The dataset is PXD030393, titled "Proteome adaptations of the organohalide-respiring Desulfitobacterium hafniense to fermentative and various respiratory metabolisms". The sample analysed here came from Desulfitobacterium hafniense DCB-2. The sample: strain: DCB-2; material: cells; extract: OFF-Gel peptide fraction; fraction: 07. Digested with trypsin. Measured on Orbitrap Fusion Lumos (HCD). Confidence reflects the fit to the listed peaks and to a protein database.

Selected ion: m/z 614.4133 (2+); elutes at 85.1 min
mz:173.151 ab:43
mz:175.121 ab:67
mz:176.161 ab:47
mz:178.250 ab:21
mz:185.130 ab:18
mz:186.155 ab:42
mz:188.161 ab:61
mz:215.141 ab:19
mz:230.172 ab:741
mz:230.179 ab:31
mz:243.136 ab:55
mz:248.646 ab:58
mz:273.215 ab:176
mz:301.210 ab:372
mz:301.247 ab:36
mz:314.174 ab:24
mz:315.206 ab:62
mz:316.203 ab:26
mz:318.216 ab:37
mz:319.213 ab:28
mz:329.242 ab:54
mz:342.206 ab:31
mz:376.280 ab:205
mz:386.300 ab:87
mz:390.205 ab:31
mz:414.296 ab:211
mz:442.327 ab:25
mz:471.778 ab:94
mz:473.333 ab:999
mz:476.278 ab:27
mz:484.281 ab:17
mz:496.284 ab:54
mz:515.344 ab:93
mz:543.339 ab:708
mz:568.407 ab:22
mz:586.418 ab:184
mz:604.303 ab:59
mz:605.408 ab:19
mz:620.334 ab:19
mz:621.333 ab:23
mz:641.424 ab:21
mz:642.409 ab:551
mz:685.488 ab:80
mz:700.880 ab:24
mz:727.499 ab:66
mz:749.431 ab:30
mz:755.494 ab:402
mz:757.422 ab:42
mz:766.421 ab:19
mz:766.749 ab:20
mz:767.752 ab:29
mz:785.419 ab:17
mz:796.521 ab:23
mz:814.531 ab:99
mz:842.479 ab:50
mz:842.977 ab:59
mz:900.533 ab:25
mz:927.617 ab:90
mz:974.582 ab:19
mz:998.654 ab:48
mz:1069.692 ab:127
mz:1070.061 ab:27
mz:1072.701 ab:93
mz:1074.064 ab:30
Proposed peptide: (tmt)-ALLDLPK(tmt) - 60%
Labelled peaks: y1 376.280, y2 473.333, y3 586.418, y5 814.531, y6 927.617, b1 301.210, b2 414.296, b4 642.409, b5 755.494, y3-18 568.407, y5-18 796.521, a1 273.215, a2 386.300, a5 727.499, precursor-18^2 605.408, internal-LLD 342.206, intact tag 230.172